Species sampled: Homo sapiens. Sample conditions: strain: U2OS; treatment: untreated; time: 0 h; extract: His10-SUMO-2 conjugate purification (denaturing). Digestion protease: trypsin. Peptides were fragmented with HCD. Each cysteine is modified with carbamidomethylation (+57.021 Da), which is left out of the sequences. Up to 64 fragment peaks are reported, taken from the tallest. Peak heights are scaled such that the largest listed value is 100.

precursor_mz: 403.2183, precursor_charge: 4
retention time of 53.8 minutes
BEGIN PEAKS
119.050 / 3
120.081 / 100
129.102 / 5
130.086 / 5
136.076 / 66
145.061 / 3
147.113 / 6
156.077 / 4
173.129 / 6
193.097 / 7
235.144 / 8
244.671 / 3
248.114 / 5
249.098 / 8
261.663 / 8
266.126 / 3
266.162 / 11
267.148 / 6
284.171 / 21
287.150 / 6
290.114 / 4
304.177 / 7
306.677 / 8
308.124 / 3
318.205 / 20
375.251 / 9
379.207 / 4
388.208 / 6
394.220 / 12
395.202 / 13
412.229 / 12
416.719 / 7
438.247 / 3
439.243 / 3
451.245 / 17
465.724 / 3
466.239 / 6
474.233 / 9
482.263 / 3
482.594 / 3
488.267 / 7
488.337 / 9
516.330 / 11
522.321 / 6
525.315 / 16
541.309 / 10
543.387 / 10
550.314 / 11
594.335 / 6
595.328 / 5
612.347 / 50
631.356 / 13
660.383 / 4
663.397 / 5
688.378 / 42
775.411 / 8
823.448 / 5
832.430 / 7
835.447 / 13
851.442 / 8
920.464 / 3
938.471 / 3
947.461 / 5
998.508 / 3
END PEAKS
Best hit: FFRVLN[+0.9840]GYSLQHK
Chance of being right: 99%
Mods: deamidation on N6
Calculated mass: 1608.8413 Da
Precursor mass error: +1.8 ppm
Intensity explained: 70%
Backbone bonds with an ion: 12 of 12
Source protein: Chromodomain-helicase-DNA-binding protein 4 (CHD4, Q14839)
Residues: 885-897
Species: Homo sapiens
Order not fixed by the main ion series: none
Labelled peaks: y1 at 147.11, y2 at 284.17, y3 at 412.23, y4 at 525.32, y5 at 612.35, y5^2 at 306.68, y6 at 775.41, y6^2 at 388.21, y7 at 832.43, y7^2 at 416.72, y8 at 947.46, y8^2 at 474.23, y11^3 at 439.24, y12^3 at 488.27, b3 at 451.25, b4 at 550.31, b5 at 663.40, b7 at 835.45, b8 at 998.51, y1-18 at 129.10, y1-17 at 130.09, y2-18 at 266.16, y3-18 at 394.22, y3-17 at 395.20, y5-18 at 594.34, y6-18^2 at 379.21, y8-17^2 at 465.72, a2 at 267.15, a4 at 522.32, QH internal at 266.13, GYS-18 internal at 290.11, FR internal at 304.18, GYS internal at 308.12, SLQH internal at 466.24, FRVL internal at 516.33, immonium F at 120.08, immonium Y at 136.08